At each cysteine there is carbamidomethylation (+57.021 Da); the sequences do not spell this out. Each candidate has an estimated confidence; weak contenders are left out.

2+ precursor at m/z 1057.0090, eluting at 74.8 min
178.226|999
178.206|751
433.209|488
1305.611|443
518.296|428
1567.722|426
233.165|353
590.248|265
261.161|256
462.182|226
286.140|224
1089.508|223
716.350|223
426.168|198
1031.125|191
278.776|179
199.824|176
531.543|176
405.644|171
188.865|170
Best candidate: FLDGIYVSEK[GG]GTVQQADE
Match confidence: fairly high
Error: +1.1 ppm
Matched intensity: 44%
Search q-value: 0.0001
Source protein: Large ribosomal subunit protein uL6 (RPL9, P32969)
Location: 175-192
Taxon: Homo sapiens
Neutral mass: 2112.003 Da
Order not fixed by the main ion series: F1-L2, D3-G4, Y6-V7, S8-E9, K10-V13, Q15-E18
Annotated peaks: 233.165 -> a2, 261.161 -> b2, 286.140 -> internal-LDG, 433.209 -> b4, 462.182 -> y4, 590.248 -> y5, 1089.508 -> y9, 1305.611 -> y11, 1567.722 -> y13

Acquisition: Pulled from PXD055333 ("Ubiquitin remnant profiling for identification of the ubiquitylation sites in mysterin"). The sample was sourced from Homo sapiens. The sample: strain: HEK293T; material: cells; extract: K-ε-GG ubiquitin remnant peptide enrichment. Digested with trypsin. Peptides were fragmented with HCD and the spectra were recorded on Orbitrap Fusion Lumos.